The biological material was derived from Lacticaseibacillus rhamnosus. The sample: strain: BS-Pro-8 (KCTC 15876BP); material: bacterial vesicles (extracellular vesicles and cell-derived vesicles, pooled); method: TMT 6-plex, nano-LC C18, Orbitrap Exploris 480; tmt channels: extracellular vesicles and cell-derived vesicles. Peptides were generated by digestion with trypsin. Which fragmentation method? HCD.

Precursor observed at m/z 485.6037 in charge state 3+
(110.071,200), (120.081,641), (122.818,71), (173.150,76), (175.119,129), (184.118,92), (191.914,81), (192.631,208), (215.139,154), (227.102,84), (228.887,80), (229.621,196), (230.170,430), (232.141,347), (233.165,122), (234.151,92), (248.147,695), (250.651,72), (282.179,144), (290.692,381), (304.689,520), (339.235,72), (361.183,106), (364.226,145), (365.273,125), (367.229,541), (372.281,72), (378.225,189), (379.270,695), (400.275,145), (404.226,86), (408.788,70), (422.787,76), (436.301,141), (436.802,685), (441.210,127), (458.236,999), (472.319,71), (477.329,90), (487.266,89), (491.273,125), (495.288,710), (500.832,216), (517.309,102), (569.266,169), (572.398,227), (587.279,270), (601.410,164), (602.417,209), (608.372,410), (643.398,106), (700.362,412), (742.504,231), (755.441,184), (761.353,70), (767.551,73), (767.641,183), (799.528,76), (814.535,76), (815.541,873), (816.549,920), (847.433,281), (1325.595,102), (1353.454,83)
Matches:
- (+229.16)-HQLFLEPEGR - 0.99
Mods: a TMT 6/10/11-plex tag on the N-terminus
Chemical formula: C63[13C]4H104N17[15N]O18
Calculated mass: 1453.7881 Da
Intensity explained: 50%
Cleavages seen: 9 of 9
Protein's organism: Lacticaseibacillus rhamnosus
Neutral mass: 1453.789 Da
Residues the ladder does not order: none
Assigned peaks:
110.071,imm(H)
120.081,imm(F)
175.119,y1
184.118,b1 2+
227.102,internal-EP
229.621,y4 2+
230.170,cleaved tag
232.141,y2
248.147,b2 2+
304.689,b3 2+
339.235,a1
361.183,y3
367.229,b1
378.225,b4 2+
441.210,y4-NH3
458.236,y4
495.288,b2
569.266,y5-H2O
587.279,y5
608.372,b3
700.362,y6
755.441,b4
847.433,y7